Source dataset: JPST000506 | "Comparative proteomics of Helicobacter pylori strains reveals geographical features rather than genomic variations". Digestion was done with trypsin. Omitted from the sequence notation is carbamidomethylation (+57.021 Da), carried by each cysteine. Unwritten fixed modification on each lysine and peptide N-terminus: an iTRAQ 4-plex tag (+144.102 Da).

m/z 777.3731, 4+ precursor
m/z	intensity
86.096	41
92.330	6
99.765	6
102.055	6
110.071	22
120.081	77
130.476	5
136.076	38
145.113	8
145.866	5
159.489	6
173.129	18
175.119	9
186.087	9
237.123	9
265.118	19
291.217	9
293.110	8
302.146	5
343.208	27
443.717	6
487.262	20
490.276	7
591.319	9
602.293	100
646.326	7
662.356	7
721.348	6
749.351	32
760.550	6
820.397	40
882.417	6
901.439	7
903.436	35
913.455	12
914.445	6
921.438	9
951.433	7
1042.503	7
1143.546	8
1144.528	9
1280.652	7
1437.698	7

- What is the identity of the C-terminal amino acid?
  It is arginine (R).

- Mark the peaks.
  86.096 [immonium L/I], 102.055 [immonium E], 110.071 [immonium H], 120.081 [immonium F], 136.076 [immonium Y], 175.119 [y1], 186.087 [internal NA], 237.123 [internal TY-CO], 265.118 [internal TY], 293.110 [internal YE], 343.208 [y3], 487.262 [b3], 490.276 [y4], 591.319 [y5], 602.293 [b4], 662.356 [y6], 749.351 [b5], 820.397 [b6], 903.436 [b7-H2O], 913.455 [y8], 921.438 [b7], 951.433 [y16++], 1042.503 [y9], 1143.546 [y10], 1437.698 [y12]

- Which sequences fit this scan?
  DLNDFATVNATYEAFFTEHNATFPAR
Assignment confidence: 99%